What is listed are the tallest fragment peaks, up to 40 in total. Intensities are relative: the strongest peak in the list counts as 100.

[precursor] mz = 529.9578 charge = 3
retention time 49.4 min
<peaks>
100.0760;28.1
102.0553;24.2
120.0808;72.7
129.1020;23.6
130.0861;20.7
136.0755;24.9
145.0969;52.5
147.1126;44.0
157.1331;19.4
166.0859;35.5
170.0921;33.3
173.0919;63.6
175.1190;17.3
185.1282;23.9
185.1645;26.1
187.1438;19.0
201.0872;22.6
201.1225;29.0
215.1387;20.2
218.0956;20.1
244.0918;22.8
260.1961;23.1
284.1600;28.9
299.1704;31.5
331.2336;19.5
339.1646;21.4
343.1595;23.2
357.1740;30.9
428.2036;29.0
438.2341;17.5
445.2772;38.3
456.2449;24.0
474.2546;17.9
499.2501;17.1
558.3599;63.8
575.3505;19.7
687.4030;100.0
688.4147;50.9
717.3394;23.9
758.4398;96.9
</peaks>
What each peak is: 147.1126 [y1]; 260.1961 [y2]; 331.2336 [y3]; 445.2772 [y4]; 558.3599 [y5]; 687.4030 [y6]; 758.4398 [y7]; 173.0919 [b2]; 474.2546 [b5]; 717.3394 [b8]; 129.1020 [y1-18]; 130.0861 [y1-17]; 343.1595 [b4-18]; 456.2449 [b5-18]; 145.0969 [a2]; 157.1331 [internal LA-28]; 185.1282 [internal LA]; 187.1438 [internal TL-28]; 201.0872 [internal AE]; 215.1387 [internal TL]; 244.0918 [internal AGD]; 299.1704 [internal INA]; 339.1646 [internal EIN-18]; 357.1740 [internal EIN]; 102.0553 [E immonium]
Top candidate: ATSTLAGDLAEINAIK (99%)
Precursor error: +0.0 ppm | Bond coverage: 10 of 15 | Cleavage: one end was not made by the enzyme

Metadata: The analysed material came from Arabidopsis thaliana. Conditions of this sample: material: anthers; time: flower stage 12-15; genotype: wild type; extract: anti-FLAG immunoprecipitation. Peptides were produced with trypsin as the protease. Spectra were recorded on LTQ using HCD fragmentation.